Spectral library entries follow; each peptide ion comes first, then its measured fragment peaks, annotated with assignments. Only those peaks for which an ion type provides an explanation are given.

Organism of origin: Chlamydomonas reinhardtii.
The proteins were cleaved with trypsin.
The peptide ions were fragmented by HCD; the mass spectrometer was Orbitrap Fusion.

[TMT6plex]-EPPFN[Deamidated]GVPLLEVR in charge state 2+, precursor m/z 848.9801
120.081 46 <immonium F>; 175.119 86 <y1>; 230.170 196 <whole tag>; 257.161 22 <y2-NH3>; 274.188 162 <y2>; 331.218 200 <a1>; 359.213 553 <b1>; 453.269 34 <int(PLLE)>; 456.267 61 <b2>; 457.208 203 <int(PPFN[Deamidated])>
613.299 39 <int(PPFN[Deamidated]GV)>; 621.347 28 <y11++>; 621.850 33 <y11++ isotope>; 669.876 447 <y12++>; 672.395 24 <a4>; 700.379 53 <b4>; 709.427 43 <y6-NH3>; 726.454 129 <y6>; 815.415 322 <b5>; 839.976 41 <prec-H2O++>
872.428 48 <b6>; 882.542 999 <y8>; 943.509 39 <a7>; 971.509 144 <b7>; 979.565 50 <y9-H2O>; 980.552 29 <y9-NH3>; 997.568 156 <y9>; 1144.643 78 <y10>; 1181.645 34 <b9>; 1241.694 118 <y11>
1294.741 23 <b10>; 1320.738 53 <y12-H2O>; 1338.744 545 <y12>; 1423.761 60 <b11>
Reliability: high, 99%

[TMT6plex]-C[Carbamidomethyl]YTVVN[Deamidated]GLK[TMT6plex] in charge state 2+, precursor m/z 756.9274
136.076 90 <immonium Y>; 230.171 999 <whole tag>; 362.205 92 <a1>; 376.276 393 <y1>; 390.202 176 <b1>; 489.361 128 <y2>; 546.383 968 <y3>; 553.269 111 <b2>; 654.310 215 <b3>; 661.409 484 <y4>
753.381 400 <b4>; 760.476 219 <y5>; 852.447 319 <b5>; 859.543 84 <y6>; 960.588 119 <y7>; 967.479 693 <b6>; 1123.660 115 <y8>
Reliability: high, 99%

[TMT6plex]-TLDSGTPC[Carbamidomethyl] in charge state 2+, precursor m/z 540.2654
133.043 10 <immonium C(cam)>; 179.049 263 <y1>; 230.171 31 <whole tag>; 276.101 999 <y2>; 303.223 10 <a1>; 331.218 53 <b1>; 416.308 11 <a2>; 444.303 49 <b2>; 531.262 50 <prec-H2O++>; 559.330 228 <b3>
618.369 11 <a4>; 646.363 87 <b4>; 675.390 27 <a5>; 685.375 23 <b5-H2O>; 703.384 275 <b5>; 776.437 337 <a6>; 786.422 117 <b6-H2O>; 804.432 323 <b6>
Reliability: high, 99%

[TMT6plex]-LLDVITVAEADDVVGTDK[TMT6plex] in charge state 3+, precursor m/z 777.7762
171.112 20 <int(VA)>; 173.091 31 <int(AE-CO)>; 201.087 122 <int(AE)>; 201.123 20 <int(TV)>; 230.170 104 <whole tag>; 272.124 33 <int(AEA)>; 272.160 23 <int(TVA)>; 298.103 32 <int(EAD-H2O)>; 300.155 24 <int(VAE)>; 302.098 72 <int(ADD)>
316.113 21 <int(EAD)>; 343.254 18 <b1>; 376.276 291 <y1>; 387.150 36 <int(AEAD)>; 401.204 26 <int(TVAE)>; 431.142 54 <int(EADD)>; 456.336 22 <b2>; 491.303 166 <y2>; 571.367 142 <b3>; 592.353 241 <y3>
631.365 89 <y4-H2O>; 649.373 999 <y4>; 670.436 304 <b4>; 730.433 80 <y5-H2O>; 748.442 640 <y5>; 783.520 413 <b5>; 829.499 19 <y6-H2O>; 847.513 89 <y6>; 866.558 400 <b6-H2O>; 884.568 438 <b6>
962.536 70 <y7>; 965.626 244 <b7-H2O>; 983.636 232 <b7>; 1054.673 250 <b8>; 1059.548 28 <y8-H2O>; 1077.566 94 <y8>; 1148.600 47 <y9>; 1183.715 86 <b9>; 1277.648 31 <y10>; 1348.677 20 <y11>
1484.806 58 <b12>
Reliability: high, 99%